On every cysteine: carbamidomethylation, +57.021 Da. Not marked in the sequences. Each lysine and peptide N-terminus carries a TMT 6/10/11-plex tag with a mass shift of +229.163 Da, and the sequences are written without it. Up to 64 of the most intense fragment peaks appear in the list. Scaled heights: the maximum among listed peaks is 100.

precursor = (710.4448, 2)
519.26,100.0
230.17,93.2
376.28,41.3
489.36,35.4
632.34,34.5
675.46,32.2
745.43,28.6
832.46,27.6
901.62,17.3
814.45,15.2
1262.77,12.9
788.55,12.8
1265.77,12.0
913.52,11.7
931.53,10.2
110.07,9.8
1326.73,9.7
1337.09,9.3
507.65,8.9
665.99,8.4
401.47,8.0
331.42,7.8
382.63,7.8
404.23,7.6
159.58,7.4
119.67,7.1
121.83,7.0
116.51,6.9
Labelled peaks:
376.28	y1 +K
489.36	y2 +L
675.46	y4 +SV
788.55	y5 +L
901.62	y6 +I
404.23	b2 +SS
519.26	b3 +D
632.34	b4 +I
745.43	b5 +L
832.46	b6 +S
931.53	b7 +V
814.45	b6-H2O
913.52	b7-H2O
230.17	cleaved tag
ID: SSDILSVLK
Match probability: 99%
Alternative assignments: none close
Formula: C58[13C]8H116N12[15N]2O19 | Calculated mass: 1418.8750 Da | Error: +0.0 ppm | Matched intensity: 79% | Protein match: Ras GTPase-activating-like protein IQGAP2 (IQGAP2, Q13576) | Location: 554-562

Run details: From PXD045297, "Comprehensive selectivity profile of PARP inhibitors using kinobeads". Sample source (organism): Homo sapiens. The proteins had been digested by trypsin.